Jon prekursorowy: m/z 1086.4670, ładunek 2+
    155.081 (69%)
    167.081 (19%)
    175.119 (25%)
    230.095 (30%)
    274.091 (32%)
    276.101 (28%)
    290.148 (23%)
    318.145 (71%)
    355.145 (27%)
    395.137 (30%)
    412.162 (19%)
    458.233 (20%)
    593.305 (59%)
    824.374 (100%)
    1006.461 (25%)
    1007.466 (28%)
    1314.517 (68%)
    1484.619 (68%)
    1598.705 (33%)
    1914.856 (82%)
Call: C[+57.0215]PPGYIGLSC[+57.0215]QDC[+57.0215]APGYTR
Confidence in the match: 99%
Alternatives: none found
Modifications: carbamidomethylation on C1, carbamidomethylation on C10 and carbamidomethylation on C13
Chemical formula: C91H138N26O30S3
Calculated monoisotopic mass: 2170.9234 Da
Mass error: -1.8 ppm
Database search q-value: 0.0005
Source protein: Basement membrane-specific heparan sulfate proteoglycan core protein (HSPG2, P98160)
Protein positions: 1532-1550
Order taken from the database: Y5-I6, G7-L8, S9-D12, C13-A14, P15-T18
Peak identities: 824.374 y7 | 1914.856 y17 | 318.145 internal PGY | 155.081 internal PG | 1484.619 y13 | 1314.517 y11 | 593.305 y5 | 230.095 a2 | 355.145 b3 | 1006.461 y18^2 | 175.119 y1 | 412.162 b4

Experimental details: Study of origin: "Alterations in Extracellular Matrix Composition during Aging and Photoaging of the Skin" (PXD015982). In terms of species, the sample is from Homo sapiens. Sample conditions: material: skin, hip. Cleavage enzyme: trypsin. Instrument = LTQ Orbitrap Velos.